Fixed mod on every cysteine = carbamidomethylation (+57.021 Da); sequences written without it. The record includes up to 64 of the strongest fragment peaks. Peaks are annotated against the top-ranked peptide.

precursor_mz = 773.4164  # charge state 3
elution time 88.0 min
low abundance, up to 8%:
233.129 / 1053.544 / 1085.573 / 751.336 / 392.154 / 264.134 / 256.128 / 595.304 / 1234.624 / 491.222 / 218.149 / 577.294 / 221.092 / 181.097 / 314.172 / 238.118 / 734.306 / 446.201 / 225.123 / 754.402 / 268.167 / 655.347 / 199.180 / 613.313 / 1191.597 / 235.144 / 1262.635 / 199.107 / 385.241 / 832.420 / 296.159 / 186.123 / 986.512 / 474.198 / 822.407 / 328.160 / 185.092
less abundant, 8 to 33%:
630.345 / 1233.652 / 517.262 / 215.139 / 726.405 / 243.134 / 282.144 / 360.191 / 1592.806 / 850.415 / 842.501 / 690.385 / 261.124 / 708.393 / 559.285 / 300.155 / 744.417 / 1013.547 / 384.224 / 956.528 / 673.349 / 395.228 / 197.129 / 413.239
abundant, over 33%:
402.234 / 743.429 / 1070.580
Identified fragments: y2 +AK (218.149), y4 +PS (402.234), y5 +D (517.262), y6 +I (630.345), y7 +L (743.429), y8 +V (842.501), y9 +N (956.528), y10 +G (1013.547), y11 +G (1070.580), y12 +Y (1233.652), y15 +PYV (1592.806), b2 +EL (243.134), b3 +A (314.172), b6 +PTT (613.313), b7 +L (726.405), b9 +PY (986.512), b10 +V (1085.573), y4-18 (384.224), y8-17^2 (413.239), y11-17 (1053.544), b2-18 (225.123), b3-18 (296.159), b6-18 (595.304), b7-18 (708.393), a2 (215.139), PT-18 internal (181.097), PS internal (185.092), PT internal (199.107), YG internal (221.092), PY-28 internal (233.129), PSA-18 internal (238.118), PSA internal (256.128), PY internal (261.124), PTT-18 internal (282.144), PTT internal (300.155), GGNV internal (328.160), PYV internal (360.191), YGGN internal (392.154)
Proposed peptides:
#1 ELAPTTLPYVYGGNVLIDPSAK | 0.99
Modifications: none | Calculated mass: 2317.2206 Da | Mass error: +2.9 ppm | Backbone bonds with an ion: 15 of 21 | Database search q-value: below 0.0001 | Taxon: Sordaria macrospora | Order not fixed by the main ion series: E1-L2, P4-T6, P8-Y9, P19-S20, A21-K22

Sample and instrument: Source species: Sordaria macrospora. Proteins were subjected to digestion with trypsin.